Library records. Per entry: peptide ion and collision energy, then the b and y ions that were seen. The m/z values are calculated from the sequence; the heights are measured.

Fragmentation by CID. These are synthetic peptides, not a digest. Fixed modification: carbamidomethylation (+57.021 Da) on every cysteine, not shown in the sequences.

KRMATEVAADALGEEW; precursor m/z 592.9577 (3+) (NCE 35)
205.10   11.5 [y_1] / 334.14   4.6 [y_2] / 408.72   2.3 [b_7^2+] / 444.24   1.1 [b_8^2+] / 479.76   3.4 [b_9^2+]
520.20   4.6 [y_4] / 537.27   2.3 [b_10^2+] / 572.79   3.4 [b_11^2+] / 629.33   20.7 [b_12^2+] / 633.29   1.1 [y_5]
657.85   6.9 [b_13^2+] / 722.37   51.7 [b_14^2+] / 786.89   100.0 [b_15^2+] / 819.35   1.1 [y_7]

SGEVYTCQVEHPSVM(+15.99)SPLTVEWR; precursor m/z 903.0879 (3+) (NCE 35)
274.10   4.0 [b_3] / 361.20   5.0 [y_2] / 373.17   6.0 [b_4] / 490.24   3.0 [y_3] / 494.27   2.0 [y_8^2+]
536.24   4.0 [b_5] / 589.31   3.0 [y_4] / 617.32   2.0 [y_10^2+] / 637.28   4.0 [b_6] / 690.36   4.0 [y_5]
709.36   20.0 [y_12^2+] / 737.82   1.0 [b_13^2+] / 777.89   17.0 [y_13^2+] / 787.35   3.0 [b_14^2+] / 797.31   2.0 [b_7]
803.44   3.0 [y_6] / 842.41   13.0 [y_14^2+] / 860.87   7.0 [b_15^2+] / 891.95   13.0 [y_15^2+] / 925.37   2.0 [b_8]
952.91   1.0 [b_17^2+] / 955.98   10.0 [y_16^2+] / 987.53   6.0 [y_8] / 1009.45   3.0 [b_18^2+] / 1024.44   6.0 [b_9]
1035.99   34.0 [y_17^2+] / 1059.98   1.0 [b_19^2+] / 1086.51   73.0 [y_18^2+] / 1109.51   2.0 [b_20^2+] / 1134.56   6.0 [y_9]
1153.48   5.0 [b_10] / 1168.05   100.0 [y_19^2+] / 1174.03   2.0 [b_21^2+] / 1217.58   19.0 [y_20^2+] / 1233.63   4.0 [y_10]
1267.07   2.0 [b_22^2+] / 1290.54   8.0 [b_11] / 1320.66   2.0 [y_11] / 1417.71   3.0 [y_12]

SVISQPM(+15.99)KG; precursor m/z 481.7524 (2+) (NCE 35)
187.11   40.0 [b_2] / 204.13   8.0 [y_2] / 300.19   22.0 [b_3] / 351.17   3.0 [y_3] / 387.22   10.0 [b_4]
388.70   80.0 [y_7^2+] / 438.24   4.0 [y_8^2+] / 444.24   12.0 [b_8^2+] / 448.22   63.0 [y_4] / 515.28   22.0 [b_5]
576.28   12.0 [y_5] / 663.31   70.0 [y_6] / 759.37   12.0 [b_7] / 776.40   100.0 [y_7]

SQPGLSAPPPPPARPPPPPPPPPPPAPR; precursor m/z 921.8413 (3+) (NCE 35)
608.85   2.0 [y_12^2+] / 641.33   11.0 [b_7] / 705.90   4.0 [y_14^2+] / 965.05   3.0 [y_19^2+] / 1013.57   6.0 [y_20^2+]
1062.10   100.0 [y_21^2+] / 1097.62   8.0 [y_22^2+] / 1141.13   8.0 [y_23^2+] / 1197.63   1.0 [b_13] / 1274.71   2.0 [y_26^2+]
1353.73   2.0 [b_14]